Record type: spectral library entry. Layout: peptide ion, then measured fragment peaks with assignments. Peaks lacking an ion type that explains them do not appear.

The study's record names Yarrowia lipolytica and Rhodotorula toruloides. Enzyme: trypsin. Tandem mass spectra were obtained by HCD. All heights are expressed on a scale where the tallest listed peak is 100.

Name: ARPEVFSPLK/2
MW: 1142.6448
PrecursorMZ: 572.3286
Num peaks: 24
120.080 9 F immonium
129.101 27 y1-H2O
130.085 25 y1-NH3
147.112 65 y1
211.118 25 b2-NH3
227.102 6 internal-PE
228.144 21 b2
260.196 11 y2
357.249 42 y3
385.206 25 b7-H2O++
394.206 16 b7++
433.728 8 b8-H2O++
442.734 12 b8++
444.281 11 y4
458.757 7 y8++
499.280 5 b9++
553.311 15 b5
563.322 25 p-H2O++
700.377 23 b6
769.398 41 b7-H2O
787.409 100 b7
916.511 52 y8
969.549 47 a9
997.545 89 b9
Estimated confidence: almost certain

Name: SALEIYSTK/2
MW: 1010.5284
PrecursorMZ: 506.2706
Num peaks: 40
129.101 4 y1-H2O
130.085 2 y1-NH3
131.080 61 a2
136.075 2 Y immonium
147.112 5 y1
157.132 5 internal-AL-CO
159.075 39 b2
185.127 3 internal-AL
215.138 17 internal-LE-CO
230.149 2 y2-H2O
243.133 27 internal-LE
244.164 5 a3
248.159 8 y2
249.158 2 internal-IY-CO
254.149 3 b3-H2O
272.159 16 b3
277.153 1 internal-IY
314.171 2 internal-ALE
317.180 1 y3-H2O
335.191 22 y3
356.217 4 internal-LEI
373.207 3 a4
383.192 3 b4-H2O
388.183 1 internal-EIY-H2O
401.202 9 b4
406.195 2 internal-EIY
418.230 2 y7-H2O++
427.236 18 y7++
480.243 3 y4-H2O
493.228 1 internal-EIYS
496.277 1 b5-H2O
497.265 3 p-H2O++
498.255 35 y4
593.329 1 y5-H2O
611.338 69 y5
722.370 12 y6-H2O
740.381 100 y6
835.456 3 y7-H2O
853.464 94 y7
924.501 7 y8
Estimated confidence: almost certain